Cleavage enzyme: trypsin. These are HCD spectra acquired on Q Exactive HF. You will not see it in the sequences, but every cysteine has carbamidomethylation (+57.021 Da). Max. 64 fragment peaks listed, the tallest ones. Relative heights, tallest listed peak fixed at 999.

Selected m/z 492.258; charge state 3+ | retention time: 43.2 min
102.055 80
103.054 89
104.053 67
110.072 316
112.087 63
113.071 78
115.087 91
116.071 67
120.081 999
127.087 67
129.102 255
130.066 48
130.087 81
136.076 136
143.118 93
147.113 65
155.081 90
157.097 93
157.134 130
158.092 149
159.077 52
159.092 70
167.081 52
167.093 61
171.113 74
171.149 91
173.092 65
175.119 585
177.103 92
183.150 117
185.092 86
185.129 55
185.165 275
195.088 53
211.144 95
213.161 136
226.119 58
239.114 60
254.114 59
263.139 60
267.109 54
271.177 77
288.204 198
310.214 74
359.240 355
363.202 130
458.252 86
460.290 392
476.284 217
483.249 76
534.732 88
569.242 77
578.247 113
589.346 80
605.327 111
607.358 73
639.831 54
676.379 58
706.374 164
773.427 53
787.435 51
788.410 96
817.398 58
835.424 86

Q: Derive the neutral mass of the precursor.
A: (m/z − 1.00728) × 3 = 1473.752 Da.

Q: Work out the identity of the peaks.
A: 175.119 y1+ +R, 363.202 y3+ +TS, 476.284 y4+ +L, 605.327 y5+ +E, 706.374 y6+ +T, 835.424 y7+ +E, 213.161 b2+ +VL, 158.092 y1-NH3+, 185.165 a2+, 226.119 internal AGP, 102.055 immonium E, 104.053 immonium M, 112.087 immonium R-NH3

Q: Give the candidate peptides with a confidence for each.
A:
#1 VLAAGPMETELTSR [0.99]

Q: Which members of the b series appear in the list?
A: b2.